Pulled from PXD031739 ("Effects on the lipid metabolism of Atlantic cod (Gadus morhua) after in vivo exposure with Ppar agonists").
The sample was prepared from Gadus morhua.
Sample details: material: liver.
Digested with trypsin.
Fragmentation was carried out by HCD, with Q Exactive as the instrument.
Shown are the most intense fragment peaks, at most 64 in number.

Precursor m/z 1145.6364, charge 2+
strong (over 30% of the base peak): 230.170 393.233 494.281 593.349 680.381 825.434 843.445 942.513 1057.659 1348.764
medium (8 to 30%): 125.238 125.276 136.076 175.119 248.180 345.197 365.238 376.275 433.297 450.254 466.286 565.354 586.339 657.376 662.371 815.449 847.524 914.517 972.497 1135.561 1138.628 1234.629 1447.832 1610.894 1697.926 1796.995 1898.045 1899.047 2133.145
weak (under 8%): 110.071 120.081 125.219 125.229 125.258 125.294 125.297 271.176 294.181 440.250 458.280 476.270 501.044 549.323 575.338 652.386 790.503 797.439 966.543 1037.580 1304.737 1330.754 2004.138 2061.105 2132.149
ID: [+229.1629]-YTVSYVPLTAGMYTLLLR - 0.99
Elemental formula: C105[13C]4H173N22[15N]O28S
Error: -2.8 ppm
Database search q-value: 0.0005
Taxon: Gadus morhua
Measured neutral mass: 2289.258 Da
Order not fixed by the main ion series: P7-L8, G11-L17
Peak identities: {"y12": 1348.764, "whole tag": 230.170, "b6": 942.513, "b4": 680.381, "b5": 843.445, "b2": 494.281, "b1": 393.233, "b3": 593.349, "b5-H2O": 825.434, "y1": 175.119, "y15": 1697.926, "a5": 815.449, "a1": 365.238, "y13": 1447.832, "y17 13C": 1899.047, "b4-H2O": 662.371, "a3": 565.354, "y17": 1898.045, "y14": 1610.894, "a6": 914.517, "a2": 466.286, "y16": 1796.995, "y10": 1138.628, "imm(Y)": 136.076, "b3-H2O": 575.338, "y9": 1037.580, "b2-H2O": 476.270, "y8": 966.543, "y14-NH3 2+": 797.439, "y12-H2O": 1330.754, "a4": 652.386, "internal PLTAG": 440.250, "y2-NH3": 271.176}